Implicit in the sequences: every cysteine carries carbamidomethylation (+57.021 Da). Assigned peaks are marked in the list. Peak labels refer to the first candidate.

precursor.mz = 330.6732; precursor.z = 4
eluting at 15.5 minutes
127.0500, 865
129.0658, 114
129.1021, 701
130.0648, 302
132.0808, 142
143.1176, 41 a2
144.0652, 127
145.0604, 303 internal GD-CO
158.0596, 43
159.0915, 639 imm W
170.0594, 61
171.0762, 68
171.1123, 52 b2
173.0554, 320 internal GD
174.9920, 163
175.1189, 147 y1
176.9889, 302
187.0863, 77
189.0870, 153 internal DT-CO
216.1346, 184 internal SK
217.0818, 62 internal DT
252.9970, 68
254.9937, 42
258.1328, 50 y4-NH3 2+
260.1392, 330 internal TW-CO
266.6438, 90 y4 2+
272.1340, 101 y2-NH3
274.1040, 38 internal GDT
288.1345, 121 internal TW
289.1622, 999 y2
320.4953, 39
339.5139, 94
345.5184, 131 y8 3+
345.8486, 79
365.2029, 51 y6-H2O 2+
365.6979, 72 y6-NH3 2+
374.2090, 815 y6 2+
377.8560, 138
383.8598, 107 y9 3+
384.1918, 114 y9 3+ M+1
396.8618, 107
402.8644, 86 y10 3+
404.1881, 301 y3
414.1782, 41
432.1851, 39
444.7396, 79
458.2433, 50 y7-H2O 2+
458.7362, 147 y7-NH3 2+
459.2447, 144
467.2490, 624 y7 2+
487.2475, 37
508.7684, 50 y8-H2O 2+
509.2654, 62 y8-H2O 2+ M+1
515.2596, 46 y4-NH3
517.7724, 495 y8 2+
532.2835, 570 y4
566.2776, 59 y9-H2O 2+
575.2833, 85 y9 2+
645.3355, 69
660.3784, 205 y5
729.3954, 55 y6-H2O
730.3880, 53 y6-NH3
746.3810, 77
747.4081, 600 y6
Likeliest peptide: IGDTWSKKDNR
Match confidence: very high
Could also be: none close
Chemical formula: C56H90N18O19
Theoretical neutral mass: 1318.6630 Da
Mass error: +0.6 ppm
Protein: Fibronectin (FN1, P02751)
Protein positions: 242-252
Protein's organism: Homo sapiens
Residues the ladder does not order: none

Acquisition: Organism: Homo sapiens. FFPE sections lysed in SDS/TEAB, sonicated, S-Trap trypsin digestion, R3 desalting; nanoLC (UltiMate 3000) on Q Exactive HF Orbitrap, DDA, label-free. Sample details: material: intervertebral disc; clinical group: degenerative disc disease. Peptides were generated by digestion with trypsin. Data were collected with HCD fragmentation on Q Exactive HF.